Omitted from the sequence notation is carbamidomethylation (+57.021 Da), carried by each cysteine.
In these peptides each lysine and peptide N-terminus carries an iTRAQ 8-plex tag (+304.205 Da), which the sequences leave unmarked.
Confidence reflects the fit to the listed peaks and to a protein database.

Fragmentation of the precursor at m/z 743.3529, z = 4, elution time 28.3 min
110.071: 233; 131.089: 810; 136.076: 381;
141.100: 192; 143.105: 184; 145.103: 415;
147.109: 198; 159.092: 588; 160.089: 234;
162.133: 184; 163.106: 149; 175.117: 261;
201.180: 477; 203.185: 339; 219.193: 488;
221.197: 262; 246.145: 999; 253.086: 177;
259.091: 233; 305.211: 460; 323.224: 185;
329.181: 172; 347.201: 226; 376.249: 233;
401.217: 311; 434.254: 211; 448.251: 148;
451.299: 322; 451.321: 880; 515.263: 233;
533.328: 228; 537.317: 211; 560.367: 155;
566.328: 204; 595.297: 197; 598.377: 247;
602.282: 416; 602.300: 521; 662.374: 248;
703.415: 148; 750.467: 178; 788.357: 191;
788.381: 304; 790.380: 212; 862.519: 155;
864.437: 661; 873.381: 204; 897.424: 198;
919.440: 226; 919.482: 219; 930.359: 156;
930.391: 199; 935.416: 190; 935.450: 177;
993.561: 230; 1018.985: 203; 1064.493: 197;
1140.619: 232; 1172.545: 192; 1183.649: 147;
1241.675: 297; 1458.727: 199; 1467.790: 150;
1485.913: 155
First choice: SATGQDPRPEDYN(+0.98)GIEFWSNPER 80%
Precursor neutral mass: 2969.382 Da
Peak identities: 136.08 is immonium Y; 159.09 is immonium W; 175.12 is y1; 401.22 is y3; 515.26 is y4; 602.28 is y5; 788.36 is y6; 864.44 is b6; 897.42 is b14^2; 935.45 is y7; 1064.49 is y8; 1458.73 is b11

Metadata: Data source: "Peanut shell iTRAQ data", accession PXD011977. The sample under study is from Arachis hypogaea. Sample details: run type: fraction series; material: shell; extract: high-pH reversed-phase peptide fraction; itraq channels: mixed treatment conditions. Protease: trypsin. MS/MS acquired on TripleTOF 5600.